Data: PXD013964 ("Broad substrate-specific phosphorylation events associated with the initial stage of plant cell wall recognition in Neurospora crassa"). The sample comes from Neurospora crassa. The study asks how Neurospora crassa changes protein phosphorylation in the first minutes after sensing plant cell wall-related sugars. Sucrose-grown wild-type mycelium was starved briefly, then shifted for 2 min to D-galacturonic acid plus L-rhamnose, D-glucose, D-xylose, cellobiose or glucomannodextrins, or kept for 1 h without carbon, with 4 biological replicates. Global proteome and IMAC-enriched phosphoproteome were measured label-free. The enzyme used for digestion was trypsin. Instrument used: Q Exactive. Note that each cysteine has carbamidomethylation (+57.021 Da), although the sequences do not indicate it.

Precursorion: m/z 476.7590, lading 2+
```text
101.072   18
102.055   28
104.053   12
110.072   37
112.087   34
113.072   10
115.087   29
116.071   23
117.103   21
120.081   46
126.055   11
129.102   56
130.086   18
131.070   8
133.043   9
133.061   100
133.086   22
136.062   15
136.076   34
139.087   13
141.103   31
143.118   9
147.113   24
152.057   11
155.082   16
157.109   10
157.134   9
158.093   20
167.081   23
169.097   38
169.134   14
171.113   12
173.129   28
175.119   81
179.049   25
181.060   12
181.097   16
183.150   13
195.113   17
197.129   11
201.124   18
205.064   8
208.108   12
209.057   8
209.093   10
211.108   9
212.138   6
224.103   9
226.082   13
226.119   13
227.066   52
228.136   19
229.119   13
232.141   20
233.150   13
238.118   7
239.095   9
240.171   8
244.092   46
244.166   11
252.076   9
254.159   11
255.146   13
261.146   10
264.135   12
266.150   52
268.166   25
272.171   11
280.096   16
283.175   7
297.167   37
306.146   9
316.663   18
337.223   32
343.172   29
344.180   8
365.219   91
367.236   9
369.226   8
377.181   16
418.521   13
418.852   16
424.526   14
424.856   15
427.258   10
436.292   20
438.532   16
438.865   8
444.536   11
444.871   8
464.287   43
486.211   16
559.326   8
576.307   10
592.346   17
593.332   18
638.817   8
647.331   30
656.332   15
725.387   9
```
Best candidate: VQPPAVVEN
P(correct): 0.90
Runners-up: n/a
Molecular formula: C42H69N11O14; Theoretical neutral mass: 951.5025 Da; Mass error: +0.9 ppm; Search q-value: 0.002; Protein: homocitrate synthase (lys-5, V5IKX8); Protein's organism: Neurospora crassa
Interpreted peaks: y1 (133.061); y2-H2O (244.092); immonium E (102.055); b2 (228.136); immonium Q (101.072); b6 (592.346); y7 (725.387); b2-NH3 (211.108)